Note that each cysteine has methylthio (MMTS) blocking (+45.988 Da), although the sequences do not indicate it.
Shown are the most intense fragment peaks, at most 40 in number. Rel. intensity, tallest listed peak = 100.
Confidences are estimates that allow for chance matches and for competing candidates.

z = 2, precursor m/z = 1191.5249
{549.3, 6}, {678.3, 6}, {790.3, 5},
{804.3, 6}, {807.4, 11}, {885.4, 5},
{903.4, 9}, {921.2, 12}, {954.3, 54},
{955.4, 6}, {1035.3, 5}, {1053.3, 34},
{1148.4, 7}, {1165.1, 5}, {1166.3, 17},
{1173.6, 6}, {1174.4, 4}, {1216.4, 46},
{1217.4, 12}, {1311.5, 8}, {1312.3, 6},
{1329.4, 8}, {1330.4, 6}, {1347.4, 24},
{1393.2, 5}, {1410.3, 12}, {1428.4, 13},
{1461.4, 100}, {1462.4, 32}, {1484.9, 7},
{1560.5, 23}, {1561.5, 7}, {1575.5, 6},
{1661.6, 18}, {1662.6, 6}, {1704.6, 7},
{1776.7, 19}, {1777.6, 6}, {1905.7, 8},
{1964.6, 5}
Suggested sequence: LDTFEDTVNMYVFEEMVDGK [high]
Matched intensity: 89%
Bond coverage: 13 of 19
Protein: Glycerol-3-phosphate dehydrogenase [NAD(+)] (A0A7S5HG16)
Protein positions: 31-50
Species: Bemisia tabaci
Neutral mass: 2381.035 Da
Fragment assignments: 549.3 [y5] | 678.3 [y6] | 790.3 [y7-NH3] | 804.3 [b7-H2O] | 903.4 [b8-H2O] | 921.2 [b8] | 954.3 [y8] | 955.4 [y8 13C] | 1035.3 [b9] | 1053.3 [y9] | 1148.4 [b10-H2O] | 1166.3 [b10] | 1216.4 [y10] | 1217.4 [y10 13C] | 1311.5 [b11-H2O] | 1347.4 [y11] | 1410.3 [b12-H2O] | 1428.4 [b12] | 1461.4 [y12] | 1462.4 [y12 13C] | 1560.5 [y13] | 1561.5 [y13 13C] | 1575.5 [b13] | 1661.6 [y14] | 1662.6 [y14 13C] | 1704.6 [b14] | 1776.7 [y15] | 1777.6 [y15 13C] | 1905.7 [y16] | 1964.6 [b16]

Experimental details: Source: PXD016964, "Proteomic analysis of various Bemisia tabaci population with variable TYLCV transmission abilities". The biological material was derived from Bemisia tabaci. Conditions of this sample: material: whole adult insects; medium: cotton seedlings. The proteins underwent trypsin digestion. Mass spectrometer: LTQ Orbitrap Velos. The fragment scans are low resolution (about ±0.5 m/z).